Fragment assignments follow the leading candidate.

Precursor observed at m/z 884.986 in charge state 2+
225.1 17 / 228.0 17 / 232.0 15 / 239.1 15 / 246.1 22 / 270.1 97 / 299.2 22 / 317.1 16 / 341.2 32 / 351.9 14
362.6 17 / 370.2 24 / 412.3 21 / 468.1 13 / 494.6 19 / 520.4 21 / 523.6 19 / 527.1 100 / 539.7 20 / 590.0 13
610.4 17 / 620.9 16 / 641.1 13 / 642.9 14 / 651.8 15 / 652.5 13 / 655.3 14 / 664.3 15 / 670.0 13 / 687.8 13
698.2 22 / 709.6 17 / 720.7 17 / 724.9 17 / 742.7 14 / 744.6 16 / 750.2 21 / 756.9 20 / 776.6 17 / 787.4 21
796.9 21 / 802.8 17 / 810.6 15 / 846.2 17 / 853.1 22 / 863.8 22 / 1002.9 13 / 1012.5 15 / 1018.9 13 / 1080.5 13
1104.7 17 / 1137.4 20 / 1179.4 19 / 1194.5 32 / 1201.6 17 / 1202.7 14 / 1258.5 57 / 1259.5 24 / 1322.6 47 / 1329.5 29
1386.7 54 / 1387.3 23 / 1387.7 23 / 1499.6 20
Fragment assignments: 246.1 [y2 +AR], 317.1 [y3 +A], 527.1 [y5 +PL], 787.4 [y7 +LM(+15.99)], 1201.6 [y11], 1258.5 [y12 +G], 1329.5 [y13 +A], 1386.7 [y14 +G], 1499.6 [y15 +L], 750.2 [y15 2+], 270.1 [b3 +VAV], 228.0 [y2-H2O], 299.2 [y3-H2O], 412.3 [a5 or y4-H2O], 1202.7 [y11 M+1], 1259.5 [y12 M+1]
Plausible peptides:
1. VAVLGAGGEDLLM(+15.99)PLAAR	99%
Calculated mass: 1767.9553 Da; Backbone bonds with an ion: 9 of 17; Taxon: Cupriavidus necator; Observed mass: 1767.957 Da; Order taken from the database: V1-V3, G8-L11, L12-M13, P14-L15, A17-R18

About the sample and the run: Organism(s): Cupriavidus necator H16. Conditions of this sample: strain: H16 (ATCC 17699); material: cell pellet; medium: defined minimal medium DSM 55 modified. Proteolysis was carried out with trypsin. Instrument of acquisition: Orbitrap Fusion Lumos. Fragments were measured at unit resolution, so match them within 0.5 m/z.